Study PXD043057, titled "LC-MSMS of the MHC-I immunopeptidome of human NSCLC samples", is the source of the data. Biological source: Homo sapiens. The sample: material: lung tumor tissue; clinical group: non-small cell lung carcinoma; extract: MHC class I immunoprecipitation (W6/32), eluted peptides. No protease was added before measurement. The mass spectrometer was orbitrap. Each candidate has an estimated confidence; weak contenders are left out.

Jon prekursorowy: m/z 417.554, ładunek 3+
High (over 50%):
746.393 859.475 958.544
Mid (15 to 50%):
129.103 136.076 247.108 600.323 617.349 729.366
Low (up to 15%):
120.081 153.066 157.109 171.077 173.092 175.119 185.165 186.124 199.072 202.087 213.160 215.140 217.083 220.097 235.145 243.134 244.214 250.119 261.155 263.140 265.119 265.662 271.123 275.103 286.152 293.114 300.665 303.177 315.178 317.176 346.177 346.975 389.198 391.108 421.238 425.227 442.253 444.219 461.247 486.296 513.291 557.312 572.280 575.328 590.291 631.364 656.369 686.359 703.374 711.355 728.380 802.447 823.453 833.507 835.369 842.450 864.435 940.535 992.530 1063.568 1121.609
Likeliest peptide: EYVIESARQR
Match confidence: firm, 99%
Mods: none
Theoretical neutral mass: 1249.6415 Da
Explained intensity: 77%
Cleavages seen: 8 of 9
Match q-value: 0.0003
Source protein: Transcription factor SPT20 homolog (SUPT20H, Q8NEM7)
Protein positions: 13-22
Species: Homo sapiens
Precursor neutral mass: 1249.640 Da
Marked peaks: 175.119 y1 +R, 303.177 y2 +Q, 265.662 y4++ +AR, 617.349 y5 +S, 746.393 y6 +E, 859.475 y7 +I, 958.544 y8 +V, 1121.609 y9 +Y, 293.114 b2 +EY, 157.109 y1-H2O, 286.152 y2-NH3, 442.253 y3-NH3, 513.291 y4-NH3, 600.323 y5-NH3, 300.665 y5-NH3++, 728.380 y6-H2O, 729.366 y6-NH3, 842.450 y7-NH3, 421.238 y7-H2O++, 940.535 y8-H2O, 275.103 b2-H2O, 265.119 a2, 185.165 internal VI-CO, 199.072 internal ES-H2O, 213.160 internal VI, 215.140 internal IE-CO, 217.083 internal ES, 235.145 internal YV-CO, 243.134 internal IE, 263.140 internal YV, 315.178 internal SAR, 444.219 internal ESAR, 136.076 imm. Y